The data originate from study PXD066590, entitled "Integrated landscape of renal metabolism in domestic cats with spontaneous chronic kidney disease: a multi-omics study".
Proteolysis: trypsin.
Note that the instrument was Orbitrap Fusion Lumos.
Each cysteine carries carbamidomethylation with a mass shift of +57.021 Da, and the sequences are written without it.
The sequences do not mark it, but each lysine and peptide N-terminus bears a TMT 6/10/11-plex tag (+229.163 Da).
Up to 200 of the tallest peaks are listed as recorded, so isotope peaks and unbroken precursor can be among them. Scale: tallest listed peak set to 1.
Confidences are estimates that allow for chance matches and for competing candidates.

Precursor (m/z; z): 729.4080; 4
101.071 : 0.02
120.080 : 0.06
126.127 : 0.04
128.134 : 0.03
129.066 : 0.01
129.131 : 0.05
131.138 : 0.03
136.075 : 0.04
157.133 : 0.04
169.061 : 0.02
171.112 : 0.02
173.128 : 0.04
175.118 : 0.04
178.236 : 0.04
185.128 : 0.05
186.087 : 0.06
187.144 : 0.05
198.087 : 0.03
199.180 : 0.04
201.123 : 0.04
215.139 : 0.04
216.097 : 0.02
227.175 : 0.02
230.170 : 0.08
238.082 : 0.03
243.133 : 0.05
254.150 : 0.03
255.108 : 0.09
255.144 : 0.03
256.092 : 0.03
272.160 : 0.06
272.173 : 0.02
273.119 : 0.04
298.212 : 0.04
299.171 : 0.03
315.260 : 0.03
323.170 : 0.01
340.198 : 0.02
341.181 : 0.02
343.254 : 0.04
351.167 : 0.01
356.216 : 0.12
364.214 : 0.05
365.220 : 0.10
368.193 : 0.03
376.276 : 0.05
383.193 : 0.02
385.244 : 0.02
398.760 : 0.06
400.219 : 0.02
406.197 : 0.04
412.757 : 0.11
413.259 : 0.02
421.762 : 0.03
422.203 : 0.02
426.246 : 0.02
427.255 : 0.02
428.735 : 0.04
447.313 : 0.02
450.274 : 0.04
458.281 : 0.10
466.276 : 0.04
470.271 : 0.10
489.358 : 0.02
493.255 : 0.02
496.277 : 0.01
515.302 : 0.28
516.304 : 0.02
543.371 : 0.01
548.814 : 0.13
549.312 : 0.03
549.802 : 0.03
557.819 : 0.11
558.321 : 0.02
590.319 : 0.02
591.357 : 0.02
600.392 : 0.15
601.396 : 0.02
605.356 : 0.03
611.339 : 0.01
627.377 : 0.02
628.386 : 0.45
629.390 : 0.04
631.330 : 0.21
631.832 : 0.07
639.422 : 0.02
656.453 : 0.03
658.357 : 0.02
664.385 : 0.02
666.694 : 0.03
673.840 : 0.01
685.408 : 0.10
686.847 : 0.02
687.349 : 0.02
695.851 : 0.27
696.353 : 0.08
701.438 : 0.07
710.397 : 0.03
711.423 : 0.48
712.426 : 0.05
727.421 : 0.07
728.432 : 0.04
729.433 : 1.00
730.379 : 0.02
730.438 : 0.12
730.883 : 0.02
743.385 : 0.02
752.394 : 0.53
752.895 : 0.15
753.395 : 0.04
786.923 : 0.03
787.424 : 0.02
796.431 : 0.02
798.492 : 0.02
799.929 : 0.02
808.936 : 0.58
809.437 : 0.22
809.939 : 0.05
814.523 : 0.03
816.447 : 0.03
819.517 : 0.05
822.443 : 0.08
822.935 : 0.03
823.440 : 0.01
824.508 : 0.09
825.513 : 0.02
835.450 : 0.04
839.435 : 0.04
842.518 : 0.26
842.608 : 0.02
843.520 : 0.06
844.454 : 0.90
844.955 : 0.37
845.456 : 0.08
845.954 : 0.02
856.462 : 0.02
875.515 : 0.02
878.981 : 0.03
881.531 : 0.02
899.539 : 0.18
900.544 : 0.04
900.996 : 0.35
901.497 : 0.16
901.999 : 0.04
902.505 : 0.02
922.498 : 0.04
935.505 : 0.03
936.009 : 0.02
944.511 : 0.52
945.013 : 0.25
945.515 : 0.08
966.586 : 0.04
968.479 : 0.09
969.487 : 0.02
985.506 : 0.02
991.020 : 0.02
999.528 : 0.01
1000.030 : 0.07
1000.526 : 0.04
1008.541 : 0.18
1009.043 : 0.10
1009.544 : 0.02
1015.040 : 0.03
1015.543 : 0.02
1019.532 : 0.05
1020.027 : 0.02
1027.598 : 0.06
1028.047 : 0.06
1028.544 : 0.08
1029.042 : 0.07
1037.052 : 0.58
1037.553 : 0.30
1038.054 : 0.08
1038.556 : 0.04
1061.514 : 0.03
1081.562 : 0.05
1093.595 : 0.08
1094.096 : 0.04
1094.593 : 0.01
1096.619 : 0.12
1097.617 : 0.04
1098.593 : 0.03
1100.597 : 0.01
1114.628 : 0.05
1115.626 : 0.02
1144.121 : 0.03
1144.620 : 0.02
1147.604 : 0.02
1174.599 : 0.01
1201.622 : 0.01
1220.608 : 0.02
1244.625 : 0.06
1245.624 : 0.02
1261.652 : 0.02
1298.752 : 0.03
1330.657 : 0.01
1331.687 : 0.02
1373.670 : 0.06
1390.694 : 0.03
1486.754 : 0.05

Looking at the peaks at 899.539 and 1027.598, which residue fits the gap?
Gap 128.059: glutamine (Q), residue mass 128.059.

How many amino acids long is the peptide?
A total of 24 residues.

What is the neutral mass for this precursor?
2913.603 Da. Working: subtract the proton mass 1.00728 from the m/z, then multiply by 4.

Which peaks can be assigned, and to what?
175.118 (y1 +R), 272.173 (y2 +P), 470.271 (y4 +PT), 727.421 (y6 +TR), 364.214 (y6++), 856.462 (y7 +E), 428.735 (y7++), 985.506 (y8 +E), 493.255 (y8++), 1098.593 (y9 +L), 549.802 (y9++), 1261.652 (y10 +Y), 631.330 (y10++), 1390.694 (y11 +E), 695.851 (y11++), 752.394 (y12++ +I), 808.936 (y13++ +I), 844.454 (y14++ +A), 900.996 (y15++ +L), 944.511 (y16++ +S), 1008.541 (y17++ +Q), 1037.052 (y18++ +G), 1093.595 (y19++ +I), 1144.121 (y20++ +T), 343.254 (b1 +I), 458.281 (b2 +D), 515.302 (b3 +G), 628.386 (b4 +I), 842.518 (b6 +TI), 899.539 (b7 +G), 1027.598 (b8 +Q), 1114.628 (b9 +S), 1298.752 (b11 +LA), 255.144 (y2-NH3), 710.397 (y6-NH3), 839.435 (y7-NH3), 968.479 (y8-NH3), 1081.562 (y9-NH3), 1244.625 (y10-NH3), 1373.670 (y11-NH3), 686.847 (y11-H2O++), 1486.754 (y12-NH3), 743.385 (y12-H2O++), 799.929 (y13-H2O++), 835.450 (y14-H2O++), 935.505 (y16-H2O++), 999.528 (y17-H2O++), 1000.030 (y17-NH3++), 1028.047 (y18-H2O++), 711.423 (b5-H2O), 824.508 (b6-H2O), 881.531 (b7-H2O), 1096.619 (b9-H2O), 315.260 (a1), 600.392 (a4), 814.523 (a6), 157.133 (internal LA-CO), 171.112 (internal GI), 173.128 (internal SL-CO), 185.128 (internal LA), 186.087 (internal GQ), 187.144 (internal IT-CO), 198.087 (internal QS-H2O), 199.180 (internal II-CO), 201.123 (internal SL), 215.139 (internal IT), 216.097 (internal QS), 227.175 (internal II), 243.133 (internal IE), 254.150 (internal GIT-H2O), 255.108 (internal GQS-H2O), 272.160 (internal GIT), 273.119 (internal GQS), 298.212 (internal LAI), 299.171 (internal IGQ), 356.216 (internal IIE), 385.244 (internal GITI), 400.219 (internal TIGQ), 406.197 (internal IEY), 427.255 (internal AIIE), 101.071 (Imm-Q), 136.075 (Imm-Y), 230.170 (intact tag), 126.127 (tag reporter), 128.134 (tag reporter), 129.131 (tag reporter), 131.138 (tag reporter), 516.304 (b3 M+1), 601.396 (a4 M+1), 629.390 (b4 M+1), 631.832 (y10++ M+1), 687.349 (y11-H2O++ M+1), 696.353 (y11++ M+1), 712.426 (b5-H2O M+1), 752.895 (y12++ M+1), 753.395 (y12++ M+2), 809.437 (y13++ M+1), 809.939 (y13++ M+2), 825.513 (b6-H2O M+1), 843.520 (b6 M+1), 844.955 (y14++ M+1), 845.456 (y14++ M+2), 845.954 (y14++ M+3), 900.544 (b7 M+1), 901.497 (y15++ M+1), 901.999 (y15++ M+2), 902.505 (y15++ M+3), 936.009 (y16-H2O++ M+1), 945.013 (y16++ M+1), 945.515 (y16++ M+2), 969.487 (y8-NH3 M+1), 1000.526 (y17-NH3++ M+1), 1009.043 (y17++ M+1), 1009.544 (y17++ M+2), 1028.544 (y18-H2O++ M+1), 1029.042 (y18-H2O++ M+2), 1037.553 (y18++ M+1), 1038.054 (y18++ M+2), 1038.556 (y18++ M+3), 1094.096 (y19++ M+1), 1094.593 (y19++ M+2), 1097.617 (b9-H2O M+1), 1115.626 (b9 M+1), 1144.620 (y20++ M+1), 1245.624 (y10-NH3 M+1)

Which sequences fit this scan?
IDGITIGQSLAIIEYLEETRPTPR - near certain

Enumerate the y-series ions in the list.
y1, y2, y4, y6, y7, y8, y9, y10, y11, y12, y13, y14, y15, y16, y17, y18, y19 and y20.

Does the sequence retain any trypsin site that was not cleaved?
The peptide contains none.

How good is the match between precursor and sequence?
The m/z should be 729.4076 in theory, so the error is +0.5 ppm.